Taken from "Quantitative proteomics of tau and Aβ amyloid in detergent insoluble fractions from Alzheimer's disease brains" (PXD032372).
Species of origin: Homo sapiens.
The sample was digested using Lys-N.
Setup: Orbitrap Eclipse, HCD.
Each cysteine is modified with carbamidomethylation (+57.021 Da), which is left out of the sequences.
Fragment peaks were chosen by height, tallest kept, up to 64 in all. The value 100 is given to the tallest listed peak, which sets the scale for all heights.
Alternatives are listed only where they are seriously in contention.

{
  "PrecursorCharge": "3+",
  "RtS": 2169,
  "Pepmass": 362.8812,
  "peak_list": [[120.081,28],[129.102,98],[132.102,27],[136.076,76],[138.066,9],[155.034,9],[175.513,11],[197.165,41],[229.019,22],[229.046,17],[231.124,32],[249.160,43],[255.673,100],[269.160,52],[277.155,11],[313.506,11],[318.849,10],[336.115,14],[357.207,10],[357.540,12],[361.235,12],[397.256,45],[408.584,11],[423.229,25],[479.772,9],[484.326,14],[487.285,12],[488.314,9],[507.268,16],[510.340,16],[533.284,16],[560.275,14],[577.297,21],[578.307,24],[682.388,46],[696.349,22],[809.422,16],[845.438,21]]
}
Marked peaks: y1 at 132.102, immonium Y at 136.076, internal LY-CO at 249.160, y4(2+) at 255.673, y2 at 269.160, internal LY at 277.155, parent-NH3(3+) at 357.207, parent-NH3(3+) isotope at 357.540, y3 at 397.256, y7(2+) at 423.229, y8(2+) at 479.772, y4 at 510.340, b5-NH3 at 560.275, b5 at 577.297, y6 at 682.388
Best match: KLYGDLKHL
Chance of being right: 99%
Lower-ranked matches: -
Modified residues: none
Chemical formula: C51H83N13O13
Calculated monoisotopic mass: 1085.6233 Da
Precursor error: -1.4 ppm
Share of listed intensity explained: 52%
Precursor neutral mass: 1085.622 Da